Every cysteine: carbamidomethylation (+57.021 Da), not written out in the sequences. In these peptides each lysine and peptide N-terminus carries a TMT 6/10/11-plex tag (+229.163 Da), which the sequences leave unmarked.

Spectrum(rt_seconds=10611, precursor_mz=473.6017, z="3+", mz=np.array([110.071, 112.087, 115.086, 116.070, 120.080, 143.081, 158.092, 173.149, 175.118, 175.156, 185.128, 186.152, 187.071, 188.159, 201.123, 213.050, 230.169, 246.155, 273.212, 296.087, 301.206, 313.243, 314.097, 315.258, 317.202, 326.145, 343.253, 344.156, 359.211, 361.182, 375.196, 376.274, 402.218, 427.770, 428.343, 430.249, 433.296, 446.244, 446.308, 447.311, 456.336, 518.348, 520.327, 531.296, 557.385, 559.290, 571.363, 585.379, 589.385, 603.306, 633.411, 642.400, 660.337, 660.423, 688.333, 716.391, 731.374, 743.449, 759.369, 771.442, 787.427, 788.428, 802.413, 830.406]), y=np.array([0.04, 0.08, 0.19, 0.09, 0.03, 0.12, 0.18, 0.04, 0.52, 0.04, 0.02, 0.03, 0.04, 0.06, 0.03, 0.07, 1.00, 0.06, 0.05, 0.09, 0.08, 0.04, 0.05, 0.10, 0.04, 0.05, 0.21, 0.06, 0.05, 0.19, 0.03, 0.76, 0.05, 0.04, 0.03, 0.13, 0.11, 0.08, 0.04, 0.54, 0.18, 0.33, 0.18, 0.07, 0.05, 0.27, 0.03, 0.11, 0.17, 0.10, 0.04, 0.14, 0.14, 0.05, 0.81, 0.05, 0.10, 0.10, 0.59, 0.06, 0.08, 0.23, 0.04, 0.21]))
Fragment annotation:
mz,ion
376.274,y1 +K
447.311,y2 +A
518.348,y3 +A
589.385,y4 +A
660.423,y5 +A
301.206,b1 +A
430.249,b2 +E
559.290,b3 +E
688.333,b4 +E
759.369,b5 +A
830.406,b6 +A
273.212,a1
531.296,a3
660.337,a4
731.374,a5
802.413,a6
115.086,internal-AA-CO
143.081,internal-AA
230.169,cleaved tag
Candidate peptides: {"AEEEAAAAAK": "99%"}
Calculated monoisotopic mass: 1417.7819 Da; Mass error: +1.0 ppm; Share of listed intensity explained: 59%; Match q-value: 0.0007; Observed mass: 1417.783 Da; Order not shown by the fragments: none

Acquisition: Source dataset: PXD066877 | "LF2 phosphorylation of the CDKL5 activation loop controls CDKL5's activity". This one is from Chlamydomonas reinhardtii. The sample: method: TMT 6-plex, Q Exactive Plus. The protein sample was treated with trypsin for digestion. Fragmentation was done with HCD.